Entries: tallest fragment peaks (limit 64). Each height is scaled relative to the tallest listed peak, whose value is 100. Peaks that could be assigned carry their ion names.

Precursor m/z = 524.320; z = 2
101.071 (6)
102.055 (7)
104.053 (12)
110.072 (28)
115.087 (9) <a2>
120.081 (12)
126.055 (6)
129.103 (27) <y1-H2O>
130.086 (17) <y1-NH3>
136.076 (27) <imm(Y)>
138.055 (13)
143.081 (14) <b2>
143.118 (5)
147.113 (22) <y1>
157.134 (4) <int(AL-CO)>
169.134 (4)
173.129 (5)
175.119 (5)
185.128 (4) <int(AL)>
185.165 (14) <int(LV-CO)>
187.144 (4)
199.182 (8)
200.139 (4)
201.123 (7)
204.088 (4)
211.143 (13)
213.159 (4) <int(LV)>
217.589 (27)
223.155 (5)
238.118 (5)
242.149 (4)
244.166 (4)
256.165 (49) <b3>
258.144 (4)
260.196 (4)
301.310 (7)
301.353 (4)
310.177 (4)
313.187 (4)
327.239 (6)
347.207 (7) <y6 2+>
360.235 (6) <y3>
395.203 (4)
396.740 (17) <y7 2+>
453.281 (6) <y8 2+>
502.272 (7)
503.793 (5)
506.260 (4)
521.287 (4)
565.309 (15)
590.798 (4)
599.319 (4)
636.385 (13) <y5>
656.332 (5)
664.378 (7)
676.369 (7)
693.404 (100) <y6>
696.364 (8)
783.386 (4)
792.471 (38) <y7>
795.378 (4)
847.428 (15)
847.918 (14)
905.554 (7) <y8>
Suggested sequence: AALVGIYGRK - 0.99
Modified residues: none
Formula: C48H82N14O12
Share of listed intensity explained: 54%
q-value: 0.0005
Source protein: Teneurin-4 (Tenm4, Q3UHK6)
Order not fixed by the main ion series: I6-Y7, G8-R9

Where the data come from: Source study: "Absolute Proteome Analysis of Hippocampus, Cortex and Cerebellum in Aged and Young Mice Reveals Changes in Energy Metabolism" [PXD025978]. The sample material stems from Mus musculus. The sample: strain: C57BL/10J; extract: SDS lysate, MED FASP LysC and trypsin digest. Enzyme: trypsin. Measured on Q Exactive HF (HCD).